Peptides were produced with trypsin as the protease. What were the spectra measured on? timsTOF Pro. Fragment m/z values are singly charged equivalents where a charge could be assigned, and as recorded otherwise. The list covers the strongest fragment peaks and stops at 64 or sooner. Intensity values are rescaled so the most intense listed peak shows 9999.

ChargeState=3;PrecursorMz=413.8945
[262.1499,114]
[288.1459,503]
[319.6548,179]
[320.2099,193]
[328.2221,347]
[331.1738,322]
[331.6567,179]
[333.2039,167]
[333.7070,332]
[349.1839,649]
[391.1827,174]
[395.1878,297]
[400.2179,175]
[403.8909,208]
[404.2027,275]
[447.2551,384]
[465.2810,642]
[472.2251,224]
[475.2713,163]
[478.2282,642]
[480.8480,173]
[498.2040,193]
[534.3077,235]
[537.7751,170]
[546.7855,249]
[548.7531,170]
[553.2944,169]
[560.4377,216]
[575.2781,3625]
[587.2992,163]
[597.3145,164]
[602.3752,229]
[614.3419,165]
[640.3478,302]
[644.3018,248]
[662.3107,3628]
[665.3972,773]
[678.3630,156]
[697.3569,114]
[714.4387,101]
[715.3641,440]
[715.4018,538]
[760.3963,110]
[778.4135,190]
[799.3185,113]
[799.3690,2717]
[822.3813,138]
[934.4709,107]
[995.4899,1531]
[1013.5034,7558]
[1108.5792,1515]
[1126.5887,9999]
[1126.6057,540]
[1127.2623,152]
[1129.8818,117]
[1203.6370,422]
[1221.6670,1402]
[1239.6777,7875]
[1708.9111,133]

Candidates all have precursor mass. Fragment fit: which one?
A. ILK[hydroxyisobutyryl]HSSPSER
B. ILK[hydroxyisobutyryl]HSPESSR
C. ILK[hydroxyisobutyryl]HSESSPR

The answer is B. For the b and y ions, the match counts are 9 for A, 12 for B and 9 for C.

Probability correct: 85%
Identified fragments: y2 = 262.1499; y5++ = 288.1459; int. LK[hydroxyisobutyryl] = 328.2221; y3-H2O = 331.1738; y6++ = 331.6567; b5++ = 333.2039; y3 = 349.1839; y7-H2O++ = 391.1827; int. LK[hydroxyisobutyryl]H = 465.2810; y4 = 478.2282; y5 = 575.2781; y6-H2O = 644.3018; y6 = 662.3107; b5 = 665.3972; y7 = 799.3690; y8-H2O = 995.4899; y8 = 1013.5034; y9-H2O = 1108.5792; y9 = 1126.5887; parent = 1239.6777